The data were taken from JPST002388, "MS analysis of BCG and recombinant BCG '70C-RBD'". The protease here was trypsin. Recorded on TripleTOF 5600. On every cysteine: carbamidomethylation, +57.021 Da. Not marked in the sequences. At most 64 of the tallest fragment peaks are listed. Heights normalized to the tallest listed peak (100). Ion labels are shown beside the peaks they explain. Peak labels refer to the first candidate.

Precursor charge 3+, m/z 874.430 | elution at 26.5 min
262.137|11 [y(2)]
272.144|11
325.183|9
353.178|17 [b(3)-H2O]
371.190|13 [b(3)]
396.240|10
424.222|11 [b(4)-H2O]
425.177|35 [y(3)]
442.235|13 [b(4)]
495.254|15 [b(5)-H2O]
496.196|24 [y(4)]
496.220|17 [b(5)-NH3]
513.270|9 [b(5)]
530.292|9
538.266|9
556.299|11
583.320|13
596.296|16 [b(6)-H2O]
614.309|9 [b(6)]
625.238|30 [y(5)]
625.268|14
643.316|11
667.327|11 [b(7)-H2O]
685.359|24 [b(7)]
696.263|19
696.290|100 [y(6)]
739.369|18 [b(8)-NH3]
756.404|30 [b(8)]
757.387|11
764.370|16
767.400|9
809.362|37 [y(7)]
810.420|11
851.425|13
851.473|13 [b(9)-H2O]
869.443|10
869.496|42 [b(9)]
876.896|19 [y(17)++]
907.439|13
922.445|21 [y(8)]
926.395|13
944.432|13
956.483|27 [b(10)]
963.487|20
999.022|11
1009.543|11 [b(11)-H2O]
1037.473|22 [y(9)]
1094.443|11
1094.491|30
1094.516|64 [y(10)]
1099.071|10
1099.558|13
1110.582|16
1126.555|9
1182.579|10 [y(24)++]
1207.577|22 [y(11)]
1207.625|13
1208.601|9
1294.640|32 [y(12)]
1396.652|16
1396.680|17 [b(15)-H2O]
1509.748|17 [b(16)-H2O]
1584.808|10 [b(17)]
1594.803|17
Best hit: EQIAATAAISAGDQSIGDLIAEAM(diox)DK [90%]
PTMs: dioxidation on M24
Elemental formula: C108H181N29O44S
Monoisotopic mass: 2620.2538 Da
Intensity explained: 66%
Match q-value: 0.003
Order not shown by the fragments: E1-Q2, A11-Q14, D25-K26